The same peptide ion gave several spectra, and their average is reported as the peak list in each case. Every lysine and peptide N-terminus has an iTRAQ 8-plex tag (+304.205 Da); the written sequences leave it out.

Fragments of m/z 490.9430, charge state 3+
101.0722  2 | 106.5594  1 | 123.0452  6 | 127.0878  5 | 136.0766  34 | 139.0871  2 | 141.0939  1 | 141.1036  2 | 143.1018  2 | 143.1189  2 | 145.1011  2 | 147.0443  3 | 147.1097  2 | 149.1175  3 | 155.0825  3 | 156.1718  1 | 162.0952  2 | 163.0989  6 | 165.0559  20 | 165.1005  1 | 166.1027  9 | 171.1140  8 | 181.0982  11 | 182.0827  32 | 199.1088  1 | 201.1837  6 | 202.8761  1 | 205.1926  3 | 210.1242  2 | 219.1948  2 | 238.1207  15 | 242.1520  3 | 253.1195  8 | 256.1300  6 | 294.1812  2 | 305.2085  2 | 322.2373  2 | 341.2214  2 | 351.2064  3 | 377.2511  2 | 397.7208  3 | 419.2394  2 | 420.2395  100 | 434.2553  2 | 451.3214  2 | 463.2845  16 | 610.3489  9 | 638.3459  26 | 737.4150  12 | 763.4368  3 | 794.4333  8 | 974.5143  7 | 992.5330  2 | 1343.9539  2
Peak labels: 127.09 int(GP-CO), 136.08 imm. Y, 155.08 int(GP), 171.11 int(PT-CO), 181.10 int(PT-H2O), 182.08 y1, 199.11 int(PT), 238.12 int(GPT-H2O), 253.12 y2, 256.13 int(GPT), 305.21 whole tag, 420.24 b1, 463.28 a2, 610.35 a3, 638.35 b3, 737.42 b4, 794.43 b5, 974.51 b7-H2O, 992.53 b7
Leading candidate: DAFVGPTLIAY (confident, 99%)
Elemental formula: C63[13C]7H107N14[15N]O19; Source protein: Large ribosomal subunit protein uL10 (rplJ, P0A7J3); Protein's organism: Escherichia coli; Order taken from the database: A2-F3, P6-T7

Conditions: Material from Escherichia coli was analysed. Dissociation method: HCD.